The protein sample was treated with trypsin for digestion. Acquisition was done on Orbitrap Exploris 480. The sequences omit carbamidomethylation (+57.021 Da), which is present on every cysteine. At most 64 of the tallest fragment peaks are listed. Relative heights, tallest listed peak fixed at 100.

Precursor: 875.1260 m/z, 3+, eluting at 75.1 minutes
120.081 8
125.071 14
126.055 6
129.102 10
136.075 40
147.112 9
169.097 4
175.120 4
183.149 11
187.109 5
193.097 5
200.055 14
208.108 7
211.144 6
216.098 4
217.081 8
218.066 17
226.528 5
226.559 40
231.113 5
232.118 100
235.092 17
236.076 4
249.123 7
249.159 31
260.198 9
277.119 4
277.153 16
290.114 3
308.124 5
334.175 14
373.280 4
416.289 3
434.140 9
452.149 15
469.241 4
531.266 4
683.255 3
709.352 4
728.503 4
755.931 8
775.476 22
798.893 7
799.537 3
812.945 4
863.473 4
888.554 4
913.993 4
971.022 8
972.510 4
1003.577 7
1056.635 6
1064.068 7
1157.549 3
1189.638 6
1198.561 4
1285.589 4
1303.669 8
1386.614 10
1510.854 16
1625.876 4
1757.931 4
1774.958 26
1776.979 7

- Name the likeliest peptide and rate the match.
  YLGYSVNTTNPDEIEQAKQVILK
Conf.: 0.99

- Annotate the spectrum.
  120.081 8 unassigned
125.071 14 unassigned
126.055 6 unassigned
129.102 10 y1-18
136.075 40 immonium Y
147.112 9 y1
169.097 4 unassigned
175.120 4 unassigned
183.149 11 unassigned
187.109 5 unassigned
193.097 5 unassigned
200.055 14 unassigned
208.108 7 unassigned
211.144 6 unassigned
216.098 4 unassigned
217.081 8 unassigned
218.066 17 unassigned
226.528 5 unassigned
226.559 40 unassigned
231.113 5 unassigned
232.118 100 unassigned
235.092 17 unassigned
236.076 4 unassigned
249.123 7 unassigned
249.159 31 a2
260.198 9 y2
277.119 4 unassigned
277.153 16 b2
290.114 3 internal GYS-18
308.124 5 internal GYS
334.175 14 b3
373.280 4 y3
416.289 3 unassigned
434.140 9 unassigned
452.149 15 unassigned
469.241 4 unassigned
531.266 4 unassigned
683.255 3 unassigned
709.352 4 unassigned
728.503 4 y6
755.931 8 y13^2+
775.476 22 unassigned
798.893 7 unassigned
799.537 3 y7
812.945 4 y14^2+
863.473 4 y15^2+
888.554 4 unassigned
913.993 4 y16^2+
971.022 8 y17^2+
972.510 4 unassigned
1003.577 7 unassigned
1056.635 6 y9
1064.068 7 y19^2+
1157.549 3 unassigned
1189.638 6 unassigned
1198.561 4 unassigned
1285.589 4 unassigned
1303.669 8 unassigned
1386.614 10 unassigned
1510.854 16 y13
1625.876 4 unassigned
1757.931 4 unassigned
1774.958 26 unassigned
1776.979 7 unassigned